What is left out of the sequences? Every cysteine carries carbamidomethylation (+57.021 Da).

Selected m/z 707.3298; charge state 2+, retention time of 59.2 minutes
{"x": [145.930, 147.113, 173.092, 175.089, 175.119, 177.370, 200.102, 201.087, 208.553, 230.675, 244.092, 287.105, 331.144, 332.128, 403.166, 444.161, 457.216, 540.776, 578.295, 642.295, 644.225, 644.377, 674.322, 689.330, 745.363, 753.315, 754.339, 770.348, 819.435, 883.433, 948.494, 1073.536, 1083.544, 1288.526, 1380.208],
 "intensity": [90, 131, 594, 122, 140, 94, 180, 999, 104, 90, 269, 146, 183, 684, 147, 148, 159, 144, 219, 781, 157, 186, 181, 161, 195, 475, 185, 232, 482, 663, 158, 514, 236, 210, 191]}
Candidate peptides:
- AEMAQLQGQM[+15.9949]YK	50%
- AEMAQIQGQM[+15.9949]YK	50%
The sequence fits with Ile and with Leu.
Annotated peaks, assuming the first: 201.087: b2, 642.295: y5, 332.128: b3, 883.433: y7, 173.092: a2, 819.435: y7-CH4SO, 753.315: y6-NH3, 770.348: y6, 578.295: y5-CH4SO, 331.144: int. MAQ, 200.102: int. AQ, 457.216: y3, 403.166: b4, 147.113: y1

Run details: Experimental condition: organism: Bdellovibrio bacteriovorus; material: cells; extract: whole cell extract; method: Q Exactive, HCD, 120 min gradient. The peptides result from digestion with trypsin. Fragmentation technique: HCD.